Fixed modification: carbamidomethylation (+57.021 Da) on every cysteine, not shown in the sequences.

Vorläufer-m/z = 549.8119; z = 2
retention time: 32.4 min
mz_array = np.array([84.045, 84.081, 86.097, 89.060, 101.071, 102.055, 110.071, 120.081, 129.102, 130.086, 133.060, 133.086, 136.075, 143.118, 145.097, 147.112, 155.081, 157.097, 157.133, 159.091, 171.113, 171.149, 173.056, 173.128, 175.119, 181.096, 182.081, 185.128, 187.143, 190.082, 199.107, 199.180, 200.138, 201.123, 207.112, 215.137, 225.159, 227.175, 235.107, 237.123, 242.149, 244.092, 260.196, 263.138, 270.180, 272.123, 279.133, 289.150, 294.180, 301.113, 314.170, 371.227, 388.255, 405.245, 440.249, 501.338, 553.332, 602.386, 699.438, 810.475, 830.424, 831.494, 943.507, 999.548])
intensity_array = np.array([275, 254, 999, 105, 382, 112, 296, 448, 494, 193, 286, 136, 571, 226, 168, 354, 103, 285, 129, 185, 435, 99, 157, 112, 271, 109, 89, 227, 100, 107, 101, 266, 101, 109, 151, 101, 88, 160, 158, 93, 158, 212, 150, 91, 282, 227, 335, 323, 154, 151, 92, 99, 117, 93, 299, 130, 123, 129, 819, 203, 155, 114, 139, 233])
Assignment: VGDQPTLQLK
Reliability: secure
Next best: -
Precursor mass error: +1.1 ppm | Intensity explained: 43% | Bonds covered: 9 of 9 | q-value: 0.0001 | Protein's organism: Homo sapiens | Observed mass: 1097.609 Da | Stretches of unproven order: none
Ion assignments:
147.112  y_1
260.196  y_2
388.255  y_3
501.338  y_4
602.386  y_5
699.438  y_6
999.548  y_9
157.097  b_2
272.123  b_3
130.086  y_1-NH3
371.227  y_3-NH3
810.475  y_7-NH3
405.245  y_7-H2O(2+)
129.102  a_2
301.113  GDQ internal
440.249  QPTL internal
553.332  PTLQL internal
84.045  immonium Q-NH3
84.081  immonium K-NH3
86.097  immonium L/I
101.071  immonium Q

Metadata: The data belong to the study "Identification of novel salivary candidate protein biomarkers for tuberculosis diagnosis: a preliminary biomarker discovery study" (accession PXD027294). Taxonomy: Homo sapiens. Sample details: material: saliva. Proteolysis: trypsin. Tandem mass spectra were obtained on Q Exactive by means of HCD fragmentation.